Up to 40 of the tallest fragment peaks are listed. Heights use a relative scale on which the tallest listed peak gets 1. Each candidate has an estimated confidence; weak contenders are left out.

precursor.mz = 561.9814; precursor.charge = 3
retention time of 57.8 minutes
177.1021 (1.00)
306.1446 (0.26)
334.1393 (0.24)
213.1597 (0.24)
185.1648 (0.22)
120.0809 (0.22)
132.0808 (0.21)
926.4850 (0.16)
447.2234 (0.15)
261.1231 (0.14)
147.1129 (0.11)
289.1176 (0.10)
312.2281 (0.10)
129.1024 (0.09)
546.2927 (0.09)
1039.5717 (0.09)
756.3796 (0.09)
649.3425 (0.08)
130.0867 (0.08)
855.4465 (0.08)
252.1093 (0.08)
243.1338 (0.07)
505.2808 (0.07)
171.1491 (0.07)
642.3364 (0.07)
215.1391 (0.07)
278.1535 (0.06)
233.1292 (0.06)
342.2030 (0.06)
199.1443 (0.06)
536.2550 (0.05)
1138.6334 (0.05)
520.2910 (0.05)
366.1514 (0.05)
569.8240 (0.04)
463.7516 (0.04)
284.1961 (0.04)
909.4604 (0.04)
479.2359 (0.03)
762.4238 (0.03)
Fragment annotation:
120.08 → Imm-F
129.10 → y1-18
130.09 → y1-17
147.11 → y1
171.15 → internal VV-28
177.10 → a1
185.16 → internal LV-28
199.14 → internal VV
213.16 → internal LV
215.14 → internal EL-28
243.13 → internal EL
252.11 → internal NH
261.12 → y2-17
278.15 → y2
284.20 → internal VIA
306.14 → a2
312.23 → internal LVV
334.14 → b2
342.20 → internal ELV
366.15 → internal NHN
447.22 → b3
463.75 → y8(2+)
479.24 → internal NHNI
505.28 → y4
520.29 → y9(2+)
546.29 → b4
569.82 → y10(2+)
642.34 → y5
756.38 → y6
855.45 → y7
909.46 → y8-17
926.49 → y8
1039.57 → y9
1138.63 → y10
Possible sequences:
1) [Carbamidomethyl]-FELVVIAVNHNIMK | 0.45
2) FE[Carbamidomethyl]LVVIAVNHNIMK | 0.30
3) something else | 0.25
Localization is not certain.

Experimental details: Source species: Megalocytivirus sp. Sample details: strain: FD201807; material: purified virions; genome: OQ475017. Digested with trypsin. The peptide ions were fragmented by HCD; the mass spectrometer was Q Exactive HF.